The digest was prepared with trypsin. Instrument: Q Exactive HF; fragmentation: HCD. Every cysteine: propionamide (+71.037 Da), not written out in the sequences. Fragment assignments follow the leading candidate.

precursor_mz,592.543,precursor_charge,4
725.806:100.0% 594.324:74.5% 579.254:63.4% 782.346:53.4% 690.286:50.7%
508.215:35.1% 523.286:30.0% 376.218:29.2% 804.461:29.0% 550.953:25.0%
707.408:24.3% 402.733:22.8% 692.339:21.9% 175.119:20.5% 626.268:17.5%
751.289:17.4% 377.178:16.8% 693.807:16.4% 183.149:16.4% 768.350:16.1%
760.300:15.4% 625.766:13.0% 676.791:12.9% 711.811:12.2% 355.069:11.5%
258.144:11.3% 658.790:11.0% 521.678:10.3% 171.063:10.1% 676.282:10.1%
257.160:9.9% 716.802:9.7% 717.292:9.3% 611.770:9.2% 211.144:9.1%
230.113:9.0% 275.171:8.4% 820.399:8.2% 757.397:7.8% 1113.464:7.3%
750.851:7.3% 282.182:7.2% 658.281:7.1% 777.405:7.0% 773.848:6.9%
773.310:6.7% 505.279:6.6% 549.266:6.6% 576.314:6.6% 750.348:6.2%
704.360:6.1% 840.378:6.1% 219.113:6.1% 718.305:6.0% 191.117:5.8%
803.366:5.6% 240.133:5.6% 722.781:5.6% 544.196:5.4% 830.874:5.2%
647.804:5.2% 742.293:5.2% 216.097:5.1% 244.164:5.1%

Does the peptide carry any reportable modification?
Yes, the peptide has oxidation on M8.

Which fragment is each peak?
y2 +QK = 275.171, y3 +T = 376.218, y4 +F = 523.286, y5 +A = 594.324, y6 +L = 707.408, y7 +P = 804.461, y7(2+) = 402.733, b5 = 549.266, b10 = 1113.464, b11(2+) +H = 625.766, b12(2+) +E = 690.286, b13(2+) +A = 725.806, b14(2+) +L = 782.346, b15(2+) +P = 830.874, y2-H2O = 257.160, y2-NH3 = 258.144, y4-H2O = 505.279, y5-H2O = 576.314, b13-H2O(2+) = 716.802, b13-NH3(2+) = 717.292, internal-LP-CO = 183.149, internal-AF-CO = 191.117, internal-LP = 211.144, internal-AF = 219.113, internal-TQ = 230.113, internal-ALP = 282.182, internal-FTQ = 377.178, b11(2+) isotope = 626.268

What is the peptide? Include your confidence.
KGDTFSCM(ox)VGHEALPLAFTQK, 99%

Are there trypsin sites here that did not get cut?
Missed after K1; count 1.

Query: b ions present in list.
b5, b10, b11, b12, b13, b14 and b15.

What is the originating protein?
Immunoglobulin heavy constant alpha 1 (IGHA1, P01876), residues 307 to 327.

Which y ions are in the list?
y2, y3, y4, y5, y6 and y7.